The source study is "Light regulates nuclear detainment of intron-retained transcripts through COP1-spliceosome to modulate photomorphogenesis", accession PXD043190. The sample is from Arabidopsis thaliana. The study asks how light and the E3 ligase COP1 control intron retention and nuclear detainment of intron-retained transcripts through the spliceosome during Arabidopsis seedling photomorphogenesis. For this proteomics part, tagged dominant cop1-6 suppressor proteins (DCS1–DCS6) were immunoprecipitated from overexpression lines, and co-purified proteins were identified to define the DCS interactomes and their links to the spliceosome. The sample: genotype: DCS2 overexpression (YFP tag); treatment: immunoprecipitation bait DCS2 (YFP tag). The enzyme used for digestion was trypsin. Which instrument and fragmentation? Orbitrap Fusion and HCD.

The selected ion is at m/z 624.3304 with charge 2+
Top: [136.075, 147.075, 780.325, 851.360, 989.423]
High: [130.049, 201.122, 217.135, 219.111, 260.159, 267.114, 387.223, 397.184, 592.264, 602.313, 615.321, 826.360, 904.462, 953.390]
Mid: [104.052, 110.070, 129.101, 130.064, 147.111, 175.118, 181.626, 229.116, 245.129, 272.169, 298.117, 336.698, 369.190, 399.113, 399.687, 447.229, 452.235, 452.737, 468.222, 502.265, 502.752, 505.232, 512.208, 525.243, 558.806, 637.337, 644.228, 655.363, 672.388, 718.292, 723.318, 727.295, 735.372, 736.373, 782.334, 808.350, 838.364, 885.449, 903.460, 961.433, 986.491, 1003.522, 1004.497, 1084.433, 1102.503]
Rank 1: MLTETPFRPR
Match confidence: high
Molecular formula: C55H90N16O15S; Precursor mass error: -2.4 ppm; Share of listed intensity explained: 19%; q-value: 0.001; Neutral mass: 1246.646 Da
Identified fragments: a2 217.135, y6²⁺ 387.223, precursor-H2O²⁺ 615.321, y5-NH3 655.363, y1 175.118, y5 672.388, y8²⁺ 502.265, b2 245.129, y8-NH3 986.491, y8 1003.522, y9²⁺ 558.806, imm. M 104.052, y2 272.169, y5²⁺ 336.698, y7-NH3 885.449